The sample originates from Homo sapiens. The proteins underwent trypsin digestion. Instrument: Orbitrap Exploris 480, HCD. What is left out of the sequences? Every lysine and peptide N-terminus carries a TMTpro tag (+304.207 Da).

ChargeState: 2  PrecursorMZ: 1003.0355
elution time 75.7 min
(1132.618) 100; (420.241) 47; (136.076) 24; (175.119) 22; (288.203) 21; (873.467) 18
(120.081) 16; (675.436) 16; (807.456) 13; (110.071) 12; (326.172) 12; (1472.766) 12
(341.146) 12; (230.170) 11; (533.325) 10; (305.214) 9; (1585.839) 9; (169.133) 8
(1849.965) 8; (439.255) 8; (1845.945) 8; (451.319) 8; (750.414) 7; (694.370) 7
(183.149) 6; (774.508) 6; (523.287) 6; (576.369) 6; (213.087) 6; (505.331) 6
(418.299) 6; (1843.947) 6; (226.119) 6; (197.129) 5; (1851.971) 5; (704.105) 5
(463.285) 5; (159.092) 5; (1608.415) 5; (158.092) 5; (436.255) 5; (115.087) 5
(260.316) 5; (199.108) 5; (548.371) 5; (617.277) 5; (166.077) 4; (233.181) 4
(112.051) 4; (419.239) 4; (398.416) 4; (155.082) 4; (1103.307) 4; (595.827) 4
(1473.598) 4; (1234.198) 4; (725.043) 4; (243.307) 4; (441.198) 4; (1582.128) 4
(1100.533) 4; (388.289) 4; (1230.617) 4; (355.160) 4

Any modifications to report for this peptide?
No modifications to list.

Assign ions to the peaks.
m/z 175.119: y1 +R
m/z 288.203: y2 +L
m/z 694.370: y6
m/z 807.456: y7 +L
m/z 1132.618: y10 +PVE
m/z 1472.766: y13 +PQD
m/z 1585.839: y14 +L
m/z 420.241: b1 +D
m/z 533.325: b2 +L
m/z 873.467: b5 +PQD
m/z 158.092: y1-NH3
m/z 1230.617: y11-NH3
m/z 505.331: a2
m/z 169.133: int PV-CO
m/z 197.129: int PV
m/z 213.087: int DP
m/z 226.119: int PQ
m/z 326.172: int PVE
m/z 341.146: int PQD
m/z 439.255: int PVEL
m/z 441.198: int DPVE
m/z 120.081: F immonium
m/z 305.214: intact tag

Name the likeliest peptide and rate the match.
DLPQDPVELAMFGLR
Confidence: secure, 99%
Could also be: none in contention

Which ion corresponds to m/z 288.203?
m/z 288.203 is due to y2, that is, the last 2 residues (LR), charge 1+.